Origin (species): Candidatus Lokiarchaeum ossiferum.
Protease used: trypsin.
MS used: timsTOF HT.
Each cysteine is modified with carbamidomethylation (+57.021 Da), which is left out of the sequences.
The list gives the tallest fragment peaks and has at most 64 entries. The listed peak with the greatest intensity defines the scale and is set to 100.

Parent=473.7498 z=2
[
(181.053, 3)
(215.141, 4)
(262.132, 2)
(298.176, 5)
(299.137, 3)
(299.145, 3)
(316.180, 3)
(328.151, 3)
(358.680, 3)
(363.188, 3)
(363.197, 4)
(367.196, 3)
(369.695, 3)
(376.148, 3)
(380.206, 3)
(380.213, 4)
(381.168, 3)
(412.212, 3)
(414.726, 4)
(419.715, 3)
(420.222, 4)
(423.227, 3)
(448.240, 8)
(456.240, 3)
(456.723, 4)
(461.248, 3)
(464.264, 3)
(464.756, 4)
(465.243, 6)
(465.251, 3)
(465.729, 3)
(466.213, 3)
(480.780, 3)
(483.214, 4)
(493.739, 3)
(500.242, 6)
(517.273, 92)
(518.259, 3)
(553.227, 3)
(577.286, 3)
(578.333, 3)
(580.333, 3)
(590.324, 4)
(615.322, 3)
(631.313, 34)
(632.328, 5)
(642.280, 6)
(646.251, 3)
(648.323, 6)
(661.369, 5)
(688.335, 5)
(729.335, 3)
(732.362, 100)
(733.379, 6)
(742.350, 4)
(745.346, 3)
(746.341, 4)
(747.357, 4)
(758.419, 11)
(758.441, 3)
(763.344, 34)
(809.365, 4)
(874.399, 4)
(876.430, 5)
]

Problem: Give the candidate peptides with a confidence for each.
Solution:
1) TLTNPGTSR (99%)

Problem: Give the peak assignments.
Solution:
* 363.197 = y3 +TSR
* 420.222 = y4 +G
* 517.273 = y5 +P
* 631.313 = y6 +N
* 732.362 = y7 +T
* 423.227 = y8^2 +L
* 215.141 = b2 +TL
* 500.242 = y5-17
* 298.176 = b3-18
* 412.212 = b4-18
* 465.243 = prec-17^2

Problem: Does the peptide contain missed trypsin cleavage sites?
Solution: The peptide contains none.